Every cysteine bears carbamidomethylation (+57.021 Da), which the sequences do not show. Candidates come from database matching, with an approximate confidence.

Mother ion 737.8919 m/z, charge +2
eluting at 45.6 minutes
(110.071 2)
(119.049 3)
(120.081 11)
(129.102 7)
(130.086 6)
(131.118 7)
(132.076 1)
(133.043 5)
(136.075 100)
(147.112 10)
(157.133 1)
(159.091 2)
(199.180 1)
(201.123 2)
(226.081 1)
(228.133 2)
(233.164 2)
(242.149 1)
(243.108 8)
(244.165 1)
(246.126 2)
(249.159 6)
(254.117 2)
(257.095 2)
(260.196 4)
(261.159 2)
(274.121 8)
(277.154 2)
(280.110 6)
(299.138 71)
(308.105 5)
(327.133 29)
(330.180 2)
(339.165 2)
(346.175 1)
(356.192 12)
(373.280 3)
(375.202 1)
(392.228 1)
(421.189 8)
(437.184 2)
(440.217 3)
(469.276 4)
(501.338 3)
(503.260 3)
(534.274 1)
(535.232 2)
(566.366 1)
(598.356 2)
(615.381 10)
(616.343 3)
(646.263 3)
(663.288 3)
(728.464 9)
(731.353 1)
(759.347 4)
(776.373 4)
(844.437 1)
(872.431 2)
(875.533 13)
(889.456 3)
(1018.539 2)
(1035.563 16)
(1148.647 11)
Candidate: YYLCFINQLIK (near certain, 99%)
Formula: C71H107N15O17S
Theoretical neutral mass: 1473.7690 Da
Precursor mass error: +0.2 ppm
Explained intensity: 87%
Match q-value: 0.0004
From protein: Mediator of RNA polymerase II transcription subunit 17, putative (PF3D7_0520200, Q8I3Q8)
Location: 182-192
Order taken from the database: none
Fragment ions: {"y1": 147.112, "y2": 260.196, "y3": 373.280, "y4": 501.338, "y5": 615.381, "y6": 728.464, "y7": 875.533, "y8": 1035.563, "y9": 1148.647, "b2": 327.133, "b3": 440.217, "y1-H2O": 129.102, "y1-NH3": 130.086, "y5-NH3": 598.356, "y8-NH3": 1018.539, "a2": 299.138, "int. IN": 228.133, "int. FI-CO": 233.164, "int. QL": 242.149, "int. NQ": 243.108, "int. LC-CO": 246.126, "int. YL-CO": 249.159, "int. FI": 261.159, "int. LC": 274.121, "int. YL": 277.154, "int. CF-CO": 280.110, "int. CF": 308.105, "int. INQ": 356.192, "int. FIN": 375.202, "int. LCF": 421.189, "int. YLC": 437.184, "int. INQL": 469.276, "int. FINQ": 503.260, "int. LCFI": 534.274, "int. CFIN": 535.232, "Imm-F": 120.081, "Imm-C(cam)": 133.043, "Imm-Y": 136.075}

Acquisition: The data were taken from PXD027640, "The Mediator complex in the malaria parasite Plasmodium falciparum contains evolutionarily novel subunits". The sample was obtained from Plasmodium falciparum 3D7. Experimental condition: strain: 3D7; genotype: PfMed31 HA-tagged; treatment: bait: PfMed31-HA. Proteolytic enzyme: trypsin. Mass spectrometer used: Q Exactive.